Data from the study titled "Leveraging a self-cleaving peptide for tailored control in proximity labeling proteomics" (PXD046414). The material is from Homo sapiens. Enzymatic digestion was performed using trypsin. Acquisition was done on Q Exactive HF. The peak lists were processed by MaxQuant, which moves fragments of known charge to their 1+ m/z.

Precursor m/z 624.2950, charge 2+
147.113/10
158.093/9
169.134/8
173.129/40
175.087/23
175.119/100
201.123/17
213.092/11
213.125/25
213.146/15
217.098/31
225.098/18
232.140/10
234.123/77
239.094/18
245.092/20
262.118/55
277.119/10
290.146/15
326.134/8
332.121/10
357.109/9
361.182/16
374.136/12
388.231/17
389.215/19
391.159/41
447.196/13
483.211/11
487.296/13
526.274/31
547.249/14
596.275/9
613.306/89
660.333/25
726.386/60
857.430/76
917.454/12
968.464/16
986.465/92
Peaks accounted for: y1 +R (175.119), y2 +D (290.146), y3 +V (389.215), y4 +H (526.274), y5 +S (613.306), y6 +L (726.386), y7 +M (857.430), y8 +E (986.465), b2 +NF (262.118), b3 +E (391.159), y1-17 (158.093), y5-17 (596.275), y8-18 (968.464), b2-17 (245.092), b3-17 (374.136), a2 (234.123), internal LS-28 (173.129), internal LS (201.123), internal SH (225.098), internal FE (277.119)
Call: NFEMLSHVDR
Assignment confidence: 0.99
Other contenders: none
Molecular formula: C53H82N16O17S | Monoisotopic mass: 1246.5765 Da | Explained intensity: 73% | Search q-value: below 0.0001 | Species: Homo sapiens | Order not fixed by the main ion series: N1-F2